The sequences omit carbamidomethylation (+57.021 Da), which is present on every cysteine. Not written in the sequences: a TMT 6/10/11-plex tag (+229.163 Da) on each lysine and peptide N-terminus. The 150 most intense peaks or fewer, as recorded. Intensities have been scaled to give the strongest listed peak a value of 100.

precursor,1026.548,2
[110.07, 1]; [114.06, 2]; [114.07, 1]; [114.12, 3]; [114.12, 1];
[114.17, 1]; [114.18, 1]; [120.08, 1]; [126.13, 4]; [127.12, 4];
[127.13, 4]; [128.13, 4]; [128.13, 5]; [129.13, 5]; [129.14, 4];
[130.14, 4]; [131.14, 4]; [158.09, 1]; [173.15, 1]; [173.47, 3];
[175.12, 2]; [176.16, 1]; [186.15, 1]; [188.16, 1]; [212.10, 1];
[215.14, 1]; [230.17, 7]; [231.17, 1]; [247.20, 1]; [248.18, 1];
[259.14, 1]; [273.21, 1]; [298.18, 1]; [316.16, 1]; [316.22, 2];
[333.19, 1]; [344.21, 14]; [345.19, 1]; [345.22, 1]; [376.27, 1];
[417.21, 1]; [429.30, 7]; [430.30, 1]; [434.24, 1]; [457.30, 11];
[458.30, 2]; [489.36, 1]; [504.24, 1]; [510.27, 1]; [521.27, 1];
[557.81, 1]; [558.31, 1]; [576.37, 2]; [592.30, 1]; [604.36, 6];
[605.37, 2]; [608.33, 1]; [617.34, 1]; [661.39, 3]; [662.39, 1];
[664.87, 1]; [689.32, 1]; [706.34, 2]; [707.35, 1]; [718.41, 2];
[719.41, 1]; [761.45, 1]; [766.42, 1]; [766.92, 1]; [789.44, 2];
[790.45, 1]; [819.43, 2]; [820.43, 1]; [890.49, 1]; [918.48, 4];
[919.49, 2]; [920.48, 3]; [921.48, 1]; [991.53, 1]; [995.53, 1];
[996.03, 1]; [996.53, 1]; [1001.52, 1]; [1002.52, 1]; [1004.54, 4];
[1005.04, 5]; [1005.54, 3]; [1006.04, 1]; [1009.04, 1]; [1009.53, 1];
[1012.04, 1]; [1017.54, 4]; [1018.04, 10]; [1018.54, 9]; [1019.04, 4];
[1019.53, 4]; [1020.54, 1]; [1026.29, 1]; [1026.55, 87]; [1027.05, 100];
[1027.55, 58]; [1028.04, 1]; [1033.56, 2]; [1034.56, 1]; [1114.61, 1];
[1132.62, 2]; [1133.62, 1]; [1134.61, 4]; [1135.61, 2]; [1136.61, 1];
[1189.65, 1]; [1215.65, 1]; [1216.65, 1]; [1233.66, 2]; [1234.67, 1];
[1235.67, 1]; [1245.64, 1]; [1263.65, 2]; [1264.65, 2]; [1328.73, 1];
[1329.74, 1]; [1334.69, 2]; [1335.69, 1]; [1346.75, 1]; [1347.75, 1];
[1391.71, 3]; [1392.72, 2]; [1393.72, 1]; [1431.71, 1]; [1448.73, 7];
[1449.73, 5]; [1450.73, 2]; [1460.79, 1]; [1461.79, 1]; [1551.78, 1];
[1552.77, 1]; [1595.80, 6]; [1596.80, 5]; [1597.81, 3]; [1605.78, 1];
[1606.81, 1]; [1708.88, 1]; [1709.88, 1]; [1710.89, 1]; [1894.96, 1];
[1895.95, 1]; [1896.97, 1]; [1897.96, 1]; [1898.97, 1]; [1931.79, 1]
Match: NIFGGAETLTINASTGTR
Estimated probability: 0.99
Other contenders: -
PTMs: only the fixed ones
Monoisotopic mass: 2051.0850 Da
Matched intensity: 90%
Bonds covered: 16 of 17
Source protein: Putative mitochondrial outer membrane beta-barrel protein (CTHT_0046540, G0S9N6)
Taxon: Chaetomium thermophilum
Observed mass: 2051.081 Da
Residues the ladder does not order: G16-T17
Ion assignments: 120.08 is F immonium; 126.13 is reporter ion; 127.12 is reporter ion; 127.13 is reporter ion; 128.13 is reporter ion; 128.13 is reporter ion; 129.13 is reporter ion; 129.14 is reporter ion; 130.14 is reporter ion; 131.14 is reporter ion; 158.09 is y1-NH3; 175.12 is y1; 215.14 is internal TL; 230.17 is whole tag; 231.17 is whole tag isotope; 259.14 is y2-NH3; 316.16 is y3-NH3; 316.22 is a1; 333.19 is y3; 344.21 is b1; 345.22 is b1 isotope; 417.21 is y4-NH3; 429.30 is a2; 430.30 is a2 isotope; 434.24 is y4; 457.30 is b2; 458.30 is b2 isotope; 504.24 is y5-NH3; 521.27 is y5; 576.37 is a3; 592.30 is y6; 604.36 is b3; 605.37 is b3 isotope; 661.39 is b4; 662.39 is b4 isotope; 689.32 is y7-NH3; 706.34 is y7; 707.35 is y7 isotope; 718.41 is b5; 719.41 is b5 isotope; 761.45 is a6; 789.44 is b6; 790.45 is b6 isotope; 819.43 is y8; 820.43 is y8 isotope; 890.49 is a7; 918.48 is b7; 919.49 is b7 isotope; 920.48 is y9; 921.48 is y9 isotope; 1001.52 is b8-H2O; 1002.52 is b8-H2O isotope; 1017.54 is p-H2O++; 1018.04 is p-NH3++; 1018.54 is p-NH3++ isotope; 1019.04 is p-NH3++ 2nd isotope; 1019.53 is p-NH3++ 3rd isotope; 1026.55 is p++; 1027.05 is p++ isotope; 1027.55 is p++ 2nd isotope; 1033.56 is y10; 1034.56 is y10 isotope; 1114.61 is b9-H2O; 1132.62 is b9; 1133.62 is b9 isotope; 1134.61 is y11; 1135.61 is y11 isotope; 1136.61 is y11 2nd isotope; 1215.65 is b10-H2O; 1216.65 is b10-H2O isotope; 1233.66 is b10; 1234.67 is b10 isotope; 1235.67 is b10 2nd isotope; 1245.64 is y12-H2O; 1263.65 is y12; 1264.65 is y12 isotope; 1328.73 is b11-H2O; 1329.74 is b11-H2O isotope; 1334.69 is y13; 1335.69 is y13 isotope; 1346.75 is b11; 1347.75 is b11 isotope; 1391.71 is y14; 1392.72 is y14 isotope; 1393.72 is y14 2nd isotope; 1431.71 is y15-NH3; 1448.73 is y15; 1449.73 is y15 isotope; 1450.73 is y15 2nd isotope; 1460.79 is b12; 1461.79 is b12 isotope; 1595.80 is y16; 1596.80 is y16 isotope; 1597.81 is y16 2nd isotope; 1708.88 is y17; 1709.88 is y17 isotope; 1710.89 is y17 2nd isotope

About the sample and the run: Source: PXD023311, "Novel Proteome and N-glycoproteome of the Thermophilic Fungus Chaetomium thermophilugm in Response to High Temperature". Sample: Thermochaetoides thermophila. Recorded for this sample: strain: CGMCC 3.17990; material: mycelium; medium: CCM medium; time: 3 days growth; temperature: 30, 50 and 55 °C mixed in one TMT set; fraction: 1. Proteins were digested with trypsin. Fragmentation was carried out by HCD, with Q Exactive Plus as the instrument.